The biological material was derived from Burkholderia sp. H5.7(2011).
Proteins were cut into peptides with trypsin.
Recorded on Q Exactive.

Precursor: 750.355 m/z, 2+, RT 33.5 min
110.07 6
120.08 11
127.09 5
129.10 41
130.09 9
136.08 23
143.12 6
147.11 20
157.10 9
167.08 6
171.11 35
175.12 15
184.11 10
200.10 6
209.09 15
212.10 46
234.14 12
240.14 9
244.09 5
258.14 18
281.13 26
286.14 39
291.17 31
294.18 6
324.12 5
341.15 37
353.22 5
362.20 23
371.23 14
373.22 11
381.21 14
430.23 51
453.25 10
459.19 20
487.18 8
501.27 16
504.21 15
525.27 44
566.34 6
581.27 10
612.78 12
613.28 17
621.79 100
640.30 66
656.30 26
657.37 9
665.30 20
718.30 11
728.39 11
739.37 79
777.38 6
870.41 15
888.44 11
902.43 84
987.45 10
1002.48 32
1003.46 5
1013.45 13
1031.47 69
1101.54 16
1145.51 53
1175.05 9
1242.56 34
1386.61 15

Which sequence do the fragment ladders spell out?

Converting the precursor at m/z 750.355 (2+) to neutral mass gives 1498.695 Da.

The y series is read from the C-terminus and starts from water plus a proton (19.018):
y1 147.11: +128.09 = K
y2 234.14: +87.03 = S
y3 291.17: +57.03 = G
y4 362.20: +71.03 = A
y5 525.27: +163.07 = Y
y6 640.30: +115.03 = D
y7 739.37: +99.07 = V
y8 902.43: +163.06 = Y
y9 1031.47: +129.04 = E
y10 1145.51: +114.04 = N
y11 1242.56: +97.05 = P
y13 1386.61: +144.05 = a gap that could be G + S
Mass difference, last y ion to MH+: 113.09 = L/I

The b series goes from the N-terminus, and its starting value is a proton (1.007):
b2 171.11: +170.10 = a gap that could be A + V, or G + L/I
b3 258.14: +87.03 = S

Joining the ladders at b 171.11 and y 1386.61: 57.01 = G

Matched peptide: LGSPNEYVDYAGSK. Calculated mass: 1498.694 Da. The masses do not tell L from I, so that choice is not read from the ladders.

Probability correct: 0.99
Annotation: 621.79 -> y11 2+ | 902.43 -> y8 | 739.37 -> y7 | 1031.47 -> y9 | 640.30 -> y6 | 1145.51 -> y10 | 212.10 -> int(PN) | 525.27 -> y5 | 129.10 -> y1-H2O | 341.15 -> int(PNE) | 171.11 -> b2 | 1242.56 -> y11 | 291.17 -> y3 | 656.30 -> y12-H2O 2+ | 362.20 -> y4 | 136.08 -> immonium Y | 147.11 -> y1 | 665.30 -> y12 2+ | 258.14 -> b3 | 613.28 -> y11-NH3 2+ | 504.21 -> int(PNEY) | 1386.61 -> y13 | 234.14 -> y2 | 612.78 -> y11-H2O 2+ | 718.30 -> int(PNEYVD) | 184.11 -> int(PN-CO) | 130.09 -> y1-NH3 | 240.14 -> b3-H2O | 143.12 -> a2 | 244.09 -> int(NE)